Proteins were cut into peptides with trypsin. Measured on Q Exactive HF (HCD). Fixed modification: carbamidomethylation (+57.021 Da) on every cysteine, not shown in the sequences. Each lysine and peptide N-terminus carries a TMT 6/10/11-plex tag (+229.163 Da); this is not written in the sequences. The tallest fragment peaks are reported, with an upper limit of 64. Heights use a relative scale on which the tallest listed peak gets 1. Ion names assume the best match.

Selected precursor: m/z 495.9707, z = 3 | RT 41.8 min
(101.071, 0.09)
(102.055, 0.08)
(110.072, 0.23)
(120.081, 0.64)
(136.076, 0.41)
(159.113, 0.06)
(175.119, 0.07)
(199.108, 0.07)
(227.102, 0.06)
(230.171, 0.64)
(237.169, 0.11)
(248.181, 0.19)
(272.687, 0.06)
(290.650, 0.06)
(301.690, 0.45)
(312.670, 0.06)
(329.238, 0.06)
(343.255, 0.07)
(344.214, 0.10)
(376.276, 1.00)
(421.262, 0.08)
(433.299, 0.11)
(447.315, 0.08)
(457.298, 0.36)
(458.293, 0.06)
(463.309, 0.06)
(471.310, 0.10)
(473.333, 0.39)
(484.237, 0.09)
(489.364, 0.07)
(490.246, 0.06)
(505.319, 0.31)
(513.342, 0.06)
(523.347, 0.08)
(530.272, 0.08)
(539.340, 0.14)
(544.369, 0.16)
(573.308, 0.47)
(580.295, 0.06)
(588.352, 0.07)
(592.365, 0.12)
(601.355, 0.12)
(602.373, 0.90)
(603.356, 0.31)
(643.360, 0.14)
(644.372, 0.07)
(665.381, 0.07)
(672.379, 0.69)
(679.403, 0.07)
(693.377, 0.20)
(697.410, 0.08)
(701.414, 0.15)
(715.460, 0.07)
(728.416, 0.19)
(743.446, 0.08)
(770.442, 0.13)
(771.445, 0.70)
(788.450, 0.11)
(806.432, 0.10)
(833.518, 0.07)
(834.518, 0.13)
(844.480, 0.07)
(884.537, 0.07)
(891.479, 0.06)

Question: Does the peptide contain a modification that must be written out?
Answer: No, none.

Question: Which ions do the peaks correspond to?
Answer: 376.276 -> y1, 505.319 -> y2, 602.373 -> y3, 301.690 -> y3²⁺, 715.460 -> y4, 457.298 -> y6²⁺, 329.238 -> b1, 573.308 -> b3, 672.379 -> b4, 771.445 -> b5, 884.537 -> b6, 743.446 -> prec²⁺, 199.108 -> internal PE-CO, 227.102 -> internal PE, 102.055 -> Imm-E, 230.171 -> intact tag

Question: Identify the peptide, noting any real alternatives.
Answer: VEDVVLPEK, probability 0.99

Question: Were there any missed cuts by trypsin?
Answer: The peptide contains none.

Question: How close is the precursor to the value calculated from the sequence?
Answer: Calculated m/z: 495.9691; error: +3.1 ppm.

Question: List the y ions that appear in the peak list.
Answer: y1, y2, y3, y4 and y6.